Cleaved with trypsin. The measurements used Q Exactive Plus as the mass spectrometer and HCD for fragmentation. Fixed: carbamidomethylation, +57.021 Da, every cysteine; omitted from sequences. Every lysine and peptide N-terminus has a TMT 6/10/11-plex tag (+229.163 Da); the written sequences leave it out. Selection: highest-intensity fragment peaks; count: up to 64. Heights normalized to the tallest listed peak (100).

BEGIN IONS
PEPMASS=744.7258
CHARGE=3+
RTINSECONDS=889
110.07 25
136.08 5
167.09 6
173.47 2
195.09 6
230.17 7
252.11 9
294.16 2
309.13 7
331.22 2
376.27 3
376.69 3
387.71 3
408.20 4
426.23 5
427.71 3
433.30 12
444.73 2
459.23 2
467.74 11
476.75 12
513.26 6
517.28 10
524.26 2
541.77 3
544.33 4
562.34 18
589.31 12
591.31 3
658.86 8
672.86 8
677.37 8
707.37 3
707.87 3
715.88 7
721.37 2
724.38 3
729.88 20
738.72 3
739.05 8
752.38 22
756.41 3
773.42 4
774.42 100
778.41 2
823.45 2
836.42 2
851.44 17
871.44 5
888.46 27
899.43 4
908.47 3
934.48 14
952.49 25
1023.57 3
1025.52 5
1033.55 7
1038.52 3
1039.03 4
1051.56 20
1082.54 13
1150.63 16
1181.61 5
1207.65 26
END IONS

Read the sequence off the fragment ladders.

The precursor has m/z 744.7258 and charge 3+, which gives a neutral mass of 2231.156 Da.

y series, C-terminal residue first, counted from water plus a proton (19.018):
y1 376.27: +357.25 = K(+229.16)
y2 433.30: +57.03 = G
y3 562.34: +129.04 = E
y4 677.37: +115.03 = D
y5 774.42: +97.05 = P
y6 888.46: +114.04 = N
y7 1025.52: +137.06 = H
y8 1082.54: +57.02 = G
y9 1181.61: +99.07 = V
Spacing between the final y ion and MH+: 1050.55 = residues left unassigned

b series, read from the N-terminus, beginning at a proton (1.007):
b1 331.22: +330.21 = T with the terminal +229.16
b 589.31: +258.09 = perhaps E + E
b 752.38: +163.07 = Y
b 851.44: +99.06 = V
b 952.49: +101.05 = T
b 1051.56: +99.07 = V
b 1150.63: +99.07 = V
b 1207.65: +57.02 = G

Together the steps give T(258.09 Da)YVTVVGHNPDEGK, with each open stretch written as its mass.

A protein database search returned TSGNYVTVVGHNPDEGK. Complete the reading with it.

SGN accounts for the 258.09 gap (calc. 258.096).
Its calculated mass is 2231.159 Da, and the precursor gives 2231.156.

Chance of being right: 99%
Peak identities: 774.42 y5, 888.46 y6, 1207.65 b10, 952.49 b7, 110.07 imm(H), 752.38 b5, 729.88 b12++, 1051.56 b8, 562.34 y3, 851.44 b6, 1150.63 b9, 934.48 b7-H2O, 1082.54 y8, 433.30 y2, 589.31 b4, 252.11 int. HN, 672.86 b11++, 739.05 precursor-NH3+++, 677.37 y4, 230.17 cleaved tag, 1033.55 b8-H2O, 309.13 int. GHN, 167.09 int. GH-CO, 195.09 int. GH, 513.26 y7++, 136.08 imm(Y), 871.44 y6-NH3, 1181.61 y9, 1025.52 y7, 408.20 int. VGHN, 544.33 y3-H2O, 541.77 y8++, 376.27 y1, 724.38 a5, 387.71 y5++, 756.41 y5-H2O, 591.31 y9++, 1023.57 a8, 738.72 precursor-H2O+++, 823.45 a6, 444.73 y6++, 721.37 b12-NH3++, 331.22 b1, 294.16 int. VGH, 778.41 b13++